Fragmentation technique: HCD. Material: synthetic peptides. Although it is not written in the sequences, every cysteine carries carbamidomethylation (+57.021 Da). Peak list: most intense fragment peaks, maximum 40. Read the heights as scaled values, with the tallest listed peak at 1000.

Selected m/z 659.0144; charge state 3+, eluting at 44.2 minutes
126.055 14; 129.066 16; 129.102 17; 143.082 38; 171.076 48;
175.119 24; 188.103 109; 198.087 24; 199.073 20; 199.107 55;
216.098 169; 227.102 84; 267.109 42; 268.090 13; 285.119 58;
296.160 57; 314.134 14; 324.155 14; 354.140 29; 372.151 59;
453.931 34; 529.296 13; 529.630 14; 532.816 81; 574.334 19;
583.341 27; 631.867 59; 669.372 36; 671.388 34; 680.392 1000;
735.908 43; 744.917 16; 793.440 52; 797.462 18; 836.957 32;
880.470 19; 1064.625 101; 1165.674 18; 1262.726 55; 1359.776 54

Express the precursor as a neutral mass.
Using (m/z − 1.00728) × 3, the mass is 1974.021 Da.

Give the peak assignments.
y_1 +R 175.12, y_5 669.37, y_6 +K 797.46, y_9 +PGL 1064.63, y_9²⁺ 532.82, y_10 +T 1165.67, y_10²⁺ 583.34, y_11 +P 1262.73, y_11²⁺ 631.87, y_12 +P 1359.78, y_12²⁺ 680.39, y_13²⁺ +E 744.92, y_14²⁺ +P 793.44, y_15²⁺ +S 836.96, y_16²⁺ +S 880.47, b_2 +NT 216.10, y_10-H2O²⁺ 574.33, y_12-H2O²⁺ 671.39, y_13-H2O²⁺ 735.91, b_2-H2O 198.09, b_2-NH3 199.07, b_3-H2O 285.12, b_4-H2O 372.15, a_2 188.10, internal PT 199.11, internal PE 227.10, internal PPT 296.16, internal SPE 314.13, internal PEP 324.16

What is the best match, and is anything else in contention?
NTSSPEPPTPGLKFSFLR
How sure: near certain, 99%
Competing matches: n/a

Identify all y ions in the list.
y1, y5, y6, y9, y10, y11, y12, y13, y14, y15 and y16.

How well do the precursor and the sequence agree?
The mass error is +0.1 ppm, as the calculated m/z is 659.0143.